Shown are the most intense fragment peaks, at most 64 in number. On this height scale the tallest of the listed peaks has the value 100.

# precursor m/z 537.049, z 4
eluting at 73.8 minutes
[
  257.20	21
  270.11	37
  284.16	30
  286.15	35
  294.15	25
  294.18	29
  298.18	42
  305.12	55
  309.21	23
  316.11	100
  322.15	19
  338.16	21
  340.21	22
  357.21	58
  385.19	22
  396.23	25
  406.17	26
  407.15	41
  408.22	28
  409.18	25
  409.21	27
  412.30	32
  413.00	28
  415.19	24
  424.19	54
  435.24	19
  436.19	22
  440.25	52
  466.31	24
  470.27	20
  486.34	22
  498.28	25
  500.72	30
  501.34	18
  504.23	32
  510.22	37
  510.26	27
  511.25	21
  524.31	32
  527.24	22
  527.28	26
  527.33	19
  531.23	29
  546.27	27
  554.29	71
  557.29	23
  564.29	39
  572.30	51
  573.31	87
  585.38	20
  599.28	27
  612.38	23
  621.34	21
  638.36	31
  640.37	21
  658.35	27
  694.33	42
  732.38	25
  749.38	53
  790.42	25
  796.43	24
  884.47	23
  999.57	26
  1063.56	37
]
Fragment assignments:
- y5-NH3(2+), 338.16
- b3, 357.21
- y3, 435.24
- y4-H2O, 546.27
- b5-H2O, 554.29
- y4, 564.29
- b5, 572.30
- b7-H2O, 796.43
Candidate: KDINTIEDAVKLLQEC[+57.0215]KK
Match confidence: low

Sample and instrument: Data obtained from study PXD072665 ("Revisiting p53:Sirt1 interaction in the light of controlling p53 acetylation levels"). The sample derives from Homo sapiens. Sample details: material: recombinant Sirt1; treatment: DSBU cross-linking; extract: AspN and trypsin digest. Proteolysis was carried out with trypsin.